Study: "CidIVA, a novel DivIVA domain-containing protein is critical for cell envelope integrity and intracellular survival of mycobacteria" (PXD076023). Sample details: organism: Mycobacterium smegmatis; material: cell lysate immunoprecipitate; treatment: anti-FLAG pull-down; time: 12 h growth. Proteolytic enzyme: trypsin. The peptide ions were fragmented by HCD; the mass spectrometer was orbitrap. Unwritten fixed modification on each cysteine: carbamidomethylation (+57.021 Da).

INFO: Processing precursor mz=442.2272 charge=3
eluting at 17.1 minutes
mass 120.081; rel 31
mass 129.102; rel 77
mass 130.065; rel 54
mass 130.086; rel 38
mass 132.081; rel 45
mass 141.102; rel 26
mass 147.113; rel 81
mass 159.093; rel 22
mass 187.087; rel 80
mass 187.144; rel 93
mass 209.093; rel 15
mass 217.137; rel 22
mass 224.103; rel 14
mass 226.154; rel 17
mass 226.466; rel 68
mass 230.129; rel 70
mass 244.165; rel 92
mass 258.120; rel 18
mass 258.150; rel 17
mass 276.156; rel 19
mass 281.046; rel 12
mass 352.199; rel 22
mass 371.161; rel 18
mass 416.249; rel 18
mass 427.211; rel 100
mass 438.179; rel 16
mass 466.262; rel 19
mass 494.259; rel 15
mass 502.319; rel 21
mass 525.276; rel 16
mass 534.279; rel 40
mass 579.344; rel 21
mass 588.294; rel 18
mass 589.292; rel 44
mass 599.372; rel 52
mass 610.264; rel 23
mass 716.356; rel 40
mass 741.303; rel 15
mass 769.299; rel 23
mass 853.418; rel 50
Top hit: AWTIHQGDTAPK (0.99)
Formula: C59H89N17O18
Precursor mass error: +2.0 ppm
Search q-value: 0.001
Neutral mass: 1323.660 Da
Annotated peaks:
y1+ +K	147.113
y2+ +P	244.165
y4+ +TA	416.249
y6+ +GD	588.294
y7+ +Q	716.356
y8+ +H	853.418
y8++	427.211
y10++ +TI	534.279
b2+ +AW	258.120
y1-H2O+	129.102
y1-NH3+	130.086
y2-H2O+	226.154
y10-H2O++	525.276
a2+	230.129
internal TIH	352.199
immonium W	159.093